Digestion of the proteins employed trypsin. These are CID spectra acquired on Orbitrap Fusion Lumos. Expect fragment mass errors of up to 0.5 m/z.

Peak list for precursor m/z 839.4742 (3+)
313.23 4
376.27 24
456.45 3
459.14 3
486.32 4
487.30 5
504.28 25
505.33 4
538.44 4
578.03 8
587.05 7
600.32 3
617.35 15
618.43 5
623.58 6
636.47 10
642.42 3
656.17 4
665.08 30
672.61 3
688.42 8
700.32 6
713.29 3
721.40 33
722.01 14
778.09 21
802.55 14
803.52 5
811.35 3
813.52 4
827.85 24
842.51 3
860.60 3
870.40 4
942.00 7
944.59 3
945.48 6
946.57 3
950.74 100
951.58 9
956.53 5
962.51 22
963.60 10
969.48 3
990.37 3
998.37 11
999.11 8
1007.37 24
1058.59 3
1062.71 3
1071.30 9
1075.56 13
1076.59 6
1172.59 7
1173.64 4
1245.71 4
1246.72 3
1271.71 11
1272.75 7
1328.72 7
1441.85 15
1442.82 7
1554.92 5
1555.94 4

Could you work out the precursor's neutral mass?
2515.401 Da [(m/z − 1.00728) × 3].

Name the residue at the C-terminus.
It is lysine (K).

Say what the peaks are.
- 376.27: y1
- 504.28: y2
- 617.35: y3
- 688.42: y4
- 802.55: y5
- 962.51: y6
- 1075.56: y7
- 538.44: y7++
- 1245.71: y9
- 623.58: y9++
- 456.45: b2
- 642.42: b4
- 842.51: b6
- 956.53: b7
- 1172.59: b9
- 587.05: b9++
- 1271.71: b10
- 636.47: b10++
- 1328.72: b11
- 665.08: b11++
- 1441.85: b12
- 721.40: b12++
- 1554.92: b13
- 778.09: b13++
- 950.74: b16++
- 1007.37: b17++
- 1071.30: b18++
- 486.32: y2-H2O
- 487.30: y2-NH3
- 944.59: y6-H2O
- 945.48: y6-NH3
- 1058.59: y7-NH3
- 505.33: y2 iso1
- 618.43: y3 iso1
- 803.52: y5 iso1
- 946.57: y6-NH3 iso1
- 963.60: y6 iso1
- 1076.59: y7 iso1
- 1173.64: b9 iso1
- 1246.72: y9 iso1
- 1272.75: b10 iso1
- 1442.82: b12 iso1
- 1555.94: b13 iso1

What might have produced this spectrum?
1. (tmt)-ILADSINSEVGILC(cam)NALQK(tmt) (confidence 99%)

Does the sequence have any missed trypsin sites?
Missed cleavages: none.

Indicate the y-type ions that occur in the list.
y1, y2, y3, y4, y5, y6, y7 and y9.

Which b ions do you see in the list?
b2, b4, b6, b7, b9, b10, b11, b12, b13, b16, b17 and b18.